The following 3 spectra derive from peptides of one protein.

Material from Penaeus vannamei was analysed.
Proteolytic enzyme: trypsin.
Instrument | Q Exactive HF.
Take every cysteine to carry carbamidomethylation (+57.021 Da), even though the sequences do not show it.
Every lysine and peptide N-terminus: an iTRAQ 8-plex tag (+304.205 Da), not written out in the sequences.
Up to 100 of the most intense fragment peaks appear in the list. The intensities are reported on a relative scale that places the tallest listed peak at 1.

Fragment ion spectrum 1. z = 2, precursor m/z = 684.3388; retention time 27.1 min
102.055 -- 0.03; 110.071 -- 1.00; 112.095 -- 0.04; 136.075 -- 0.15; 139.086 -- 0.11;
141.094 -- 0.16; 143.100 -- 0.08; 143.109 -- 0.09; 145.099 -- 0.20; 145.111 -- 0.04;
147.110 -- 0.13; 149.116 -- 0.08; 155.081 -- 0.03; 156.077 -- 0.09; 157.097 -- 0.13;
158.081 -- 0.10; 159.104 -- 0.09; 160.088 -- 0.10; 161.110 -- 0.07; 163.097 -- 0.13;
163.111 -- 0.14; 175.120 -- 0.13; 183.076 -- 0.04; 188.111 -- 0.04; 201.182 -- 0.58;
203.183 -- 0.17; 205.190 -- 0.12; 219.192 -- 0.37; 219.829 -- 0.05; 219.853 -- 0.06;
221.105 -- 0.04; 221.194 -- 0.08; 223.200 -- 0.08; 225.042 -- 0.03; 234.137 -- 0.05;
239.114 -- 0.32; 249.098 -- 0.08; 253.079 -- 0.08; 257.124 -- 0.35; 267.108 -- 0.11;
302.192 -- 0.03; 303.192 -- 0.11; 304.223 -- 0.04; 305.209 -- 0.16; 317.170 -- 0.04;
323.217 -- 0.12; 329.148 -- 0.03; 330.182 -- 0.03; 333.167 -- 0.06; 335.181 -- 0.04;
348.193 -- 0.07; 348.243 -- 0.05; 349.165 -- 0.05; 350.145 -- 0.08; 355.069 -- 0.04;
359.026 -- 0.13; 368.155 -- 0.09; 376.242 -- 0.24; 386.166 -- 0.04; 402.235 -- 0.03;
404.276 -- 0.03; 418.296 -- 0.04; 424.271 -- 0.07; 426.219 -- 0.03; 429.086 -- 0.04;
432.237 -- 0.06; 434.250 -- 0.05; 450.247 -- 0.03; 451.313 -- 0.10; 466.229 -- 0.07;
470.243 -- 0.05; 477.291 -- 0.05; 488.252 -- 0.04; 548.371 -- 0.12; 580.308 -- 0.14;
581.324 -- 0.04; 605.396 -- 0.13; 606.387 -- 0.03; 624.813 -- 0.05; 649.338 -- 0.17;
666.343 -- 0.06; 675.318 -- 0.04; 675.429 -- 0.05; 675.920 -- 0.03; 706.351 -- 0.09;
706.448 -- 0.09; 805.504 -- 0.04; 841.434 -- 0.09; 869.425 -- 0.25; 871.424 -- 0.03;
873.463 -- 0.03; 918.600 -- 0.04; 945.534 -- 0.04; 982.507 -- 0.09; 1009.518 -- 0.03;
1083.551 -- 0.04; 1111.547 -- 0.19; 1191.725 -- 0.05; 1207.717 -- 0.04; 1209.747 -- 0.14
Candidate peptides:
- ATGDGYLEHT (0.99)
Marked peaks:
| m/z | ion |
|---|---|
| 102.06 | y1-18 |
| 110.07 | immonium H |
| 136.08 | immonium Y |
| 239.11 | y2-18 |
| 257.12 | y2 |
| 305.21 | cleaved tag |
| 368.16 | y3-18 |
| 376.24 | b1 |
| 386.17 | y3 |
| 477.29 | b2 |
| 624.81 | b9^2 |
| 649.34 | b4 |
| 675.32 | parent-18^2 |
| 706.35 | b5 |
| 841.43 | a6 |
| 869.43 | b6 |
| 982.51 | b7 |
| 1083.55 | a8 |
| 1111.55 | b8 |

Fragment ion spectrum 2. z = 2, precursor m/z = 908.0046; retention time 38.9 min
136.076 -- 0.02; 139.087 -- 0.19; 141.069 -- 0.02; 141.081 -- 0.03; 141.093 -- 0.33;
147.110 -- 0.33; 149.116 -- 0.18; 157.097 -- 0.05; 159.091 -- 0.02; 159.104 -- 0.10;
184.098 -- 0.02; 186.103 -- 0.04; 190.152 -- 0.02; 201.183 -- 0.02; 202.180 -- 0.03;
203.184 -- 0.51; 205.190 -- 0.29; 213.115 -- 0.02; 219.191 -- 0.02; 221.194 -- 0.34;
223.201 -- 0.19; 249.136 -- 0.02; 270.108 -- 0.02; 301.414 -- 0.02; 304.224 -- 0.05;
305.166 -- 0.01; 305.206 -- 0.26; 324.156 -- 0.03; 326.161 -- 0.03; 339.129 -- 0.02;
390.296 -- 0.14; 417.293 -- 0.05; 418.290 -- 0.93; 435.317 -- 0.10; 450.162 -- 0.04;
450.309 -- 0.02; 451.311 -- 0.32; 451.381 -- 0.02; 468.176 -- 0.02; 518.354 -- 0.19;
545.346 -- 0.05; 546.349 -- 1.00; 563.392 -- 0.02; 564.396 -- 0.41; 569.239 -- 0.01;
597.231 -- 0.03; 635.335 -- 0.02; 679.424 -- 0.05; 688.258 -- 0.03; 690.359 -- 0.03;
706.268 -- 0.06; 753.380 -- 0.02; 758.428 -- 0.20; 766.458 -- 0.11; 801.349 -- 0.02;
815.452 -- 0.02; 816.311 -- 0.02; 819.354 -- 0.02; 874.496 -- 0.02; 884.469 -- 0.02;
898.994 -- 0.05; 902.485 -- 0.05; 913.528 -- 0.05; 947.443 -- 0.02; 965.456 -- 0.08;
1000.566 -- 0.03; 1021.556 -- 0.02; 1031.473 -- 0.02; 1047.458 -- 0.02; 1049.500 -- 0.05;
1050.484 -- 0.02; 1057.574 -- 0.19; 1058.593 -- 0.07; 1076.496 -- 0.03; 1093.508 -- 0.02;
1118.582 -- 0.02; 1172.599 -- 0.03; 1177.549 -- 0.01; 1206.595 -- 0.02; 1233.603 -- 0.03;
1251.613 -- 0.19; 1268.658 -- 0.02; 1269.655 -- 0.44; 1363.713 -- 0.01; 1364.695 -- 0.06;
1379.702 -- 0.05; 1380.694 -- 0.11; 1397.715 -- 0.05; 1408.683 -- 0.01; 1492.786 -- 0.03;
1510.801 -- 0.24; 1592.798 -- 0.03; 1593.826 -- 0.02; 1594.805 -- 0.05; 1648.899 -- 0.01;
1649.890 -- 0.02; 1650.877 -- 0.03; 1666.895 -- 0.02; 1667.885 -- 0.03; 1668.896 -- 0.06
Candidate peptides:
- LQPDGSFSDLK (0.99)
Marked peaks:
| m/z | ion |
|---|---|
| 270.11 | int(PDG) |
| 390.30 | a1 |
| 418.29 | b1 |
| 451.31 | y1 |
| 518.35 | a2 |
| 546.35 | b2 |
| 564.40 | y2 |
| 635.34 | y9^2 |
| 679.42 | y3 |
| 690.36 | y10-18^2 |
| 758.43 | b4 |
| 766.46 | y4 |
| 815.45 | b5 |
| 884.47 | b6-18 |
| 898.99 | parent-18^2 |
| 902.49 | b6 |
| 913.53 | y5 |
| 1000.57 | y6 |
| 1057.57 | y7 |
| 1118.58 | b8-18 |
| 1172.60 | y8 |
| 1233.60 | b9-18 |
| 1251.61 | b9 |
| 1269.66 | y9 |
| 1364.70 | b10 |
| 1379.70 | y10-18 |
| 1380.69 | y10-17 |
| 1397.72 | y10 |

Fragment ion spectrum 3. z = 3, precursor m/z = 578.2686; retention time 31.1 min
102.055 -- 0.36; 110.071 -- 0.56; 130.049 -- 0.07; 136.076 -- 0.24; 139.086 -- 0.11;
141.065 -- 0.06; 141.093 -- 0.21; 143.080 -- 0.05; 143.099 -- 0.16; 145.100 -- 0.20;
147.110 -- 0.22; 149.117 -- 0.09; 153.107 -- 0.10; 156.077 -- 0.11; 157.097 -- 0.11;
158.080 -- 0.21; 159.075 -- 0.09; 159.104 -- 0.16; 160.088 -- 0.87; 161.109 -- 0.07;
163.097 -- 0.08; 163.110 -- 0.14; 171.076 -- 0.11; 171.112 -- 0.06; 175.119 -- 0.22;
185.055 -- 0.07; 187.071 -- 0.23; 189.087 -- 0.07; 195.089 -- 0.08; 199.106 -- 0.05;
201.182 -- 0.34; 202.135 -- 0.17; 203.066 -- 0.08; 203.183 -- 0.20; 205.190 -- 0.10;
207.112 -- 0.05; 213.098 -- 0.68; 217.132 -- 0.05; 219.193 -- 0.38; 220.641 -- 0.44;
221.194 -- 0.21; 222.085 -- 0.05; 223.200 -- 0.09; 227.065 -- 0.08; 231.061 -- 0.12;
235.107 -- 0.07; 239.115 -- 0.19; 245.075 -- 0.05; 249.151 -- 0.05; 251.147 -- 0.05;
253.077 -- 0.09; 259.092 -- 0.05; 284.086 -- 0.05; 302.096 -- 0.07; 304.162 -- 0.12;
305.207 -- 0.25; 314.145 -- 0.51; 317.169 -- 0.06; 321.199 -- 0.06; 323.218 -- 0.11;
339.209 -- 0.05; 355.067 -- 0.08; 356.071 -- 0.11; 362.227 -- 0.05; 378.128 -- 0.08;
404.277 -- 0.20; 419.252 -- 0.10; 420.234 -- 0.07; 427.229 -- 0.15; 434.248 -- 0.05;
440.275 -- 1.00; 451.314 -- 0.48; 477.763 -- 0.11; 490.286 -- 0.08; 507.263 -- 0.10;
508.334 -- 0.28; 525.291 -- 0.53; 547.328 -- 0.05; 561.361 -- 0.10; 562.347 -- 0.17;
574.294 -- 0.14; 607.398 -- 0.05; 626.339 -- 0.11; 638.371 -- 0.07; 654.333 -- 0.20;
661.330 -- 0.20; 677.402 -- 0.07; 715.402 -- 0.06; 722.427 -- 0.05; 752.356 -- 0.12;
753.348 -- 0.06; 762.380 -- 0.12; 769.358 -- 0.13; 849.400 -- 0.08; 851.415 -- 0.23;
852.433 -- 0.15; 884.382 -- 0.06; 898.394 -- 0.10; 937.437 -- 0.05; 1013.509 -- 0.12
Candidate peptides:
- YGEDDSTSFITHG (0.99)
Marked peaks:
| m/z | ion |
|---|---|
| 102.06 | immonium E |
| 110.07 | immonium H |
| 136.08 | immonium Y |
| 213.10 | y2 |
| 284.09 | int(GED-18) |
| 302.10 | int(GED) |
| 314.15 | y3 |
| 427.23 | y4 |
| 440.28 | a1 |
| 525.29 | b2 |
| 574.29 | y5 |
| 626.34 | a3 |
| 654.33 | b3 |
| 661.33 | y6 |
| 762.38 | y7 |
| 769.36 | b4 |
| 849.40 | y8 |
| 884.38 | b5 |

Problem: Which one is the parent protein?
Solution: Protein containing Polysaccharide lyase family 8, central (C7M84_023749, A0A3R7QLT7).

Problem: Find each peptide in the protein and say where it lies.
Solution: LQPDGSFSDLK (54-64), YGEDDSTSFITHG (65-77), ATGDGYLEHT (233-242).

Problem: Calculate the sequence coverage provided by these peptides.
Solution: Coverage 5% (34/738 residues).